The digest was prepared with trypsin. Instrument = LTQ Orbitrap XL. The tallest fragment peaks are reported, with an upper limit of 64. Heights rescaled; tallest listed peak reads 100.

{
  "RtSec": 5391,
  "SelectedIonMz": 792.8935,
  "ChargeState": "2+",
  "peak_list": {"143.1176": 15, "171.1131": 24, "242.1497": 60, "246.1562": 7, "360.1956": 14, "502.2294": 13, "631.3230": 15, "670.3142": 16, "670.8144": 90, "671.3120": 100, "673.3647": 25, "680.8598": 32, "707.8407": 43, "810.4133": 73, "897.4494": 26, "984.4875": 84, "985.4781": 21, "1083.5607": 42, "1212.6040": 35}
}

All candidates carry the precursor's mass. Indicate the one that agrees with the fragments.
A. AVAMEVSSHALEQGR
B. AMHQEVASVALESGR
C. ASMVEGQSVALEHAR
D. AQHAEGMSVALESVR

Best fit: A
Ion types: b and y; matched: 11 for A, 0 for B, 2 for C and 0 for D.

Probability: 99%
Fragment annotation: y3 360.1956, y6 673.3647, y7 810.4133, y8 897.4494, y9 984.4875, y10 1083.5607, y11 1212.6040, y13++ 707.8407, b2 171.1131, b3 242.1497, b5 502.2294, b7-H2O 670.3142, a2 143.1176